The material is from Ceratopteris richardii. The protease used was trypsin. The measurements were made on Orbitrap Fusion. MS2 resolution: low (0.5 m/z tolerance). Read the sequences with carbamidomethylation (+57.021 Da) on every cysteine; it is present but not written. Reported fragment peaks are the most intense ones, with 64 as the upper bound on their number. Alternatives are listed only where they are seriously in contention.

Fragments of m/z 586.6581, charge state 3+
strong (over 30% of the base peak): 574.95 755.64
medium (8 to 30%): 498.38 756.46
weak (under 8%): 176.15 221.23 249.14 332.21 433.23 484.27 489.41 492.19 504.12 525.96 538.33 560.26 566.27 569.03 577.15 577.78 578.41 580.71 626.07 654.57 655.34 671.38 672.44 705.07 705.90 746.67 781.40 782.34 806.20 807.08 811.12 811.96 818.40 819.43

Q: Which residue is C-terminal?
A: The residue is lysine (K).

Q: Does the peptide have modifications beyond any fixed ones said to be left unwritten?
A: Negative.

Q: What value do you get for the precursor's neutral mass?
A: From (m/z − 1.00728) × 3 we get 1756.952 Da.

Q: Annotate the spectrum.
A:
525.96  y9++
574.95  y10++
654.57  y12++
705.07  y13++
755.64  y14++
806.20  y15++
249.14  b2+
221.23  a2+
498.38  y14-H2O+++ or y14-NH3+++

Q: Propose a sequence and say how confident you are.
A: FTTTGTVLRPGFIYGK (confidence 99%)